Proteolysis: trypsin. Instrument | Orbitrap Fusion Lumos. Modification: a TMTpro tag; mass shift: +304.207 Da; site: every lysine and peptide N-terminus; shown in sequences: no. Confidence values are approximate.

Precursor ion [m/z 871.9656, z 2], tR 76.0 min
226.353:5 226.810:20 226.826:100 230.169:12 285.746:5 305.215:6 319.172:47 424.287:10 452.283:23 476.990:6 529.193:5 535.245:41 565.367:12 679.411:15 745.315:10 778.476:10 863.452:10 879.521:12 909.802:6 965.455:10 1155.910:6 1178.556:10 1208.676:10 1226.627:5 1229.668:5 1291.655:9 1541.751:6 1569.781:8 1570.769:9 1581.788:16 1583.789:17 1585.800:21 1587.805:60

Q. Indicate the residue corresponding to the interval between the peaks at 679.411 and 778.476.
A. The spacing comes out at 99.065. That corresponds to valine (V), residue mass 99.068.

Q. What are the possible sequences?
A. FLNVTLTDTDSGR
ID confidence: confident, 99%

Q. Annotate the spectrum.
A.
305.215,whole tag
319.172,y3
424.287,a1
452.283,b1
535.245,y5
565.367,b2
679.411,b3
778.476,b4
863.452,precursor-NH3^2
879.521,b5
965.455,y9
1178.556,y11
1208.676,b8
1291.655,y12